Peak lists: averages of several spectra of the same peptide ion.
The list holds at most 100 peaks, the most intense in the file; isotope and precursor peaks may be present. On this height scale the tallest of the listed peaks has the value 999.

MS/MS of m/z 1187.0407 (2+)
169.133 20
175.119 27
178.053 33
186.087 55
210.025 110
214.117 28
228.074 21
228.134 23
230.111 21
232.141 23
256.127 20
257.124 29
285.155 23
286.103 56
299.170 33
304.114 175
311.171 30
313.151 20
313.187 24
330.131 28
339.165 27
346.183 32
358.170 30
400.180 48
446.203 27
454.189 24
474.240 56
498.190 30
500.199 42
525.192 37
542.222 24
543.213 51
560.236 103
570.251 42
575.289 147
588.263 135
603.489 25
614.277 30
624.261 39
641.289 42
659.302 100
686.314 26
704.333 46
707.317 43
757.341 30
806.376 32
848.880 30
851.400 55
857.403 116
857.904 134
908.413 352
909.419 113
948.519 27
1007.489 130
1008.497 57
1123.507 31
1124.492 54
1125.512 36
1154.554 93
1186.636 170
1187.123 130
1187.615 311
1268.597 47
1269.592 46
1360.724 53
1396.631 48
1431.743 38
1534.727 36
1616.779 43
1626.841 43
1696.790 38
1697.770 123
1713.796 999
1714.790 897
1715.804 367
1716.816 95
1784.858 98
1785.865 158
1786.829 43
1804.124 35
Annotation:
1713.796,y16+
1714.790,y16+ isotope
1715.804,y16+ 2nd isotope
908.413,y9+
304.114,b3+
1785.865,y17+ isotope
575.289,y6+
857.904,y16++ isotope
1007.489,y10+
857.403,y16++
909.419,y9+ isotope
1784.858,y17+
1716.816,y16+ 3rd isotope
1154.554,y11+
1008.497,y10+ isotope
474.240,y5+
286.103,b3-H2O+
851.400,y8+
186.087,internal AN
1268.597,y12+
704.333,y7+
1269.592,y12+ isotope
707.317,internal PGYQNF
500.199,b5-H2O+
1696.790,y16-NH3+
346.183,y3+
757.341,b8+
848.880,y16-NH3++
330.131,internal DVN(+0.98)
446.203,internal PGYQ
175.119,y1+
686.314,y7-H2O+
232.141,y2+
230.111,internal TGA
Proposed peptides: {"TSDVN(+0.98)AAPGYQNFVGFETGANGR": "75%", "TSDVNAAPGYQN(+0.98)FVGFETGANGR": "25%"}
Protein: Colicin I receptor (cirA, P17315)
Location: 491-513
Taxon: Escherichia coli

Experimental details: Derived from Escherichia coli. Fragmentation: HCD.